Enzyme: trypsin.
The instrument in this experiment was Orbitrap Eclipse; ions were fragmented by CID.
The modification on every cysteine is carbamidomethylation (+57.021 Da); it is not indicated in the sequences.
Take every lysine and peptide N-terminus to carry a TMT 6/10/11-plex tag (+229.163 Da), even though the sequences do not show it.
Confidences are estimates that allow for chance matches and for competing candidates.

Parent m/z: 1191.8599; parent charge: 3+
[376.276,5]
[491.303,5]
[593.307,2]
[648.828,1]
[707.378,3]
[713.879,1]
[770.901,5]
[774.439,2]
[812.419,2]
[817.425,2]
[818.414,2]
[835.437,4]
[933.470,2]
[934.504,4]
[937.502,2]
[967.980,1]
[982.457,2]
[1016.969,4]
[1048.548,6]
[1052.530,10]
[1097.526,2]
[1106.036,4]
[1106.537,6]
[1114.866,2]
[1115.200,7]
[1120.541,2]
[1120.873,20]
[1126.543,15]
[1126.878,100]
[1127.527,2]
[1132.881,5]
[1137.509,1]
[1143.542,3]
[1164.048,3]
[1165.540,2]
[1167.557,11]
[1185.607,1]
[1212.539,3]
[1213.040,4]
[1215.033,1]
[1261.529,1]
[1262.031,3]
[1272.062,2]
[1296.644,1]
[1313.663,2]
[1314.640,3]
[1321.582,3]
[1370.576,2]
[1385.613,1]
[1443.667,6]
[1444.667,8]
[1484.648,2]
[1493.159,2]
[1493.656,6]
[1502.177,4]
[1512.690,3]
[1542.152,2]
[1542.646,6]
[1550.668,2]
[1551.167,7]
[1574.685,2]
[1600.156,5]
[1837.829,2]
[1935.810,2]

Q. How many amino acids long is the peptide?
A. Length: 25 residues.

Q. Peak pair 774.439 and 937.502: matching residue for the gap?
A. The interval measures 163.063 and matches tyrosine (Y), residue mass 163.063.

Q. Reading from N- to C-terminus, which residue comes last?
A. K (lysine).

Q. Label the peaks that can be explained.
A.
376.276  y(1)
491.303  y(2)
707.378  y(4)
835.437  y(5)
934.504  y(6)
1048.548  y(7)
1185.607  y(8)
593.307  y(8)++
1313.663  y(9)
713.879  y(10)++
770.901  y(11)++
982.457  y(14)++
1261.529  y(18)++
774.439  b(5)
937.502  b(6)
1052.530  b(7)
1167.557  b(8)
1443.667  b(10)
1542.152  b(23)++
817.425  y(5)-H2O
818.414  y(5)-NH3
1296.644  y(9)-NH3
648.828  y(9)-NH3++
812.419  y(12)-H3PO4++
933.470  y(14)-H3PO4++
1016.969  y(15)-H3PO4++
1212.539  y(18)-H3PO4++
1512.690  b(11)-H3PO4
1935.810  b(14)-H3PO4
1493.159  b(23)-H3PO4++
1550.668  b(24)-H3PO4++
1213.040  y(18)-H3PO4++ isotope
1262.031  y(18)++ isotope
1444.667  b(10) isotope
1493.656  b(23)-H3PO4++ isotope
1542.646  b(23)++ isotope

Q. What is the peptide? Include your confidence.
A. VISNMYDDFES(+79.97)NQT(+79.97)NIQHNVQTDDK, very high

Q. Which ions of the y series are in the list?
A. y1, y2, y4, y5, y6, y7, y8, y9, y10, y11, y14 and y18.

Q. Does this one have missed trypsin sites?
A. No site was missed.

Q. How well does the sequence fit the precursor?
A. Error +0.1 ppm vs. calculated m/z 1191.8597.